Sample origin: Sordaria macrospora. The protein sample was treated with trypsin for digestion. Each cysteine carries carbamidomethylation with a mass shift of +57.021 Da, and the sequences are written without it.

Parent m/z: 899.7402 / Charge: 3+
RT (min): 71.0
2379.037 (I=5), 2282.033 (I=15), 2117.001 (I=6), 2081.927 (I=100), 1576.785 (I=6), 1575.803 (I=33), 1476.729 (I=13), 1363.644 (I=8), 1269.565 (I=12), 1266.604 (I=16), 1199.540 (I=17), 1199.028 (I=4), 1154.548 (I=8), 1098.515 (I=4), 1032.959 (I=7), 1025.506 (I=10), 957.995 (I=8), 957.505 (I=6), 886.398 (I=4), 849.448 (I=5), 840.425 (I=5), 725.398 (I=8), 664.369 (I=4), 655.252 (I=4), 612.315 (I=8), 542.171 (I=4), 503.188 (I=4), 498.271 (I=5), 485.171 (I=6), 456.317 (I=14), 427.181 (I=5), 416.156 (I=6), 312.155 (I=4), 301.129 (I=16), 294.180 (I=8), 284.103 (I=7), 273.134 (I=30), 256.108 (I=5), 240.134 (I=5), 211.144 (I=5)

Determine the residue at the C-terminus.
K, lysine.

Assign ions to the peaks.
294.180: y2, 498.271: y4, 612.315: y5, 725.398: y6, 840.425: y7, 1025.506: y9, 1154.548: y10, 1269.565: y11, 2081.927: y18, 2282.033: y20, 1199.028: y21 2+, 301.129: b2, 416.156: b3, 503.188: b4, 1032.959: y18-NH3 2+, 2379.037: y21-H2O, 284.103: b2-NH3, 485.171: b4-H2O, 273.134: a2, 211.144: int(LP), 312.155: int(PVD), 427.181: int(PVDD)

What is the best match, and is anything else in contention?
* NWDSLPVDDEEKDEGQDINGFFK [99%]

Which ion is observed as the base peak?
The ion y18 accounts for m/z 2081.927: the last 18 residues (PVDDEEKDEGQDINGFFK), charge 1+.

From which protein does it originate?
SGT1 protein (SMACR_03192, A0A8S9A196), residues 391 to 413.